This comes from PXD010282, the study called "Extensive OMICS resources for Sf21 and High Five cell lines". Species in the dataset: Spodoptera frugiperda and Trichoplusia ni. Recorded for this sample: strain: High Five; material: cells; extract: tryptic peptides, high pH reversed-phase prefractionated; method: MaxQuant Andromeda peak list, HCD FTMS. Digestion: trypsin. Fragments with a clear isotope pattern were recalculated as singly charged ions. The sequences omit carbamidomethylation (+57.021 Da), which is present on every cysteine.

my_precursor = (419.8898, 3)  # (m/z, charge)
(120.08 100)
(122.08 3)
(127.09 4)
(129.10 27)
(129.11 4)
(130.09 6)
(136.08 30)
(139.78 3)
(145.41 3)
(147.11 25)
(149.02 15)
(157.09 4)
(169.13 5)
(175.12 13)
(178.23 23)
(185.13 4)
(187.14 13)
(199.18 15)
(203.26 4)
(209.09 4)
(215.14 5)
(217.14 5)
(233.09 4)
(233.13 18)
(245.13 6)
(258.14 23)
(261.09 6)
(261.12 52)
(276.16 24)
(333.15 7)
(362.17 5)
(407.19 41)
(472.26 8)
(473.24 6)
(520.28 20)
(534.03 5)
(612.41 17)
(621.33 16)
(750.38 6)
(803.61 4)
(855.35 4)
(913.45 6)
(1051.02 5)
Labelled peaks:
y(1) +K: 147.11
y(2) +E: 276.16
y(3) +M: 407.19
y(4) +L: 520.28
y(5) +T: 621.33
y(1)-H2O: 129.10
y(1)-NH3: 130.09
y(2)-H2O: 258.14
y(6)-H2O: 750.38
y(7)-H2O: 913.45
b(4)-H2O: 472.26
b(4)-NH3: 473.24
internal TL-CO: 187.14
internal TL: 215.14
internal PY-CO: 233.13
internal PY: 261.12
imm(F): 120.08
imm(Y): 136.08
Peptide: KTPYFTLMEK [near certain, 99%]
Mods: none
Molecular formula: C59H92N12O16S
Cleavages seen: 5 of 9
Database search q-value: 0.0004
Source protein: Uncharacterized protein LOC113498285 (LOC113498285, A0A7E5W162)
Organism: Trichoplusia ni
Measured neutral mass: 1256.648 Da
Stretches of unproven order: K1-F5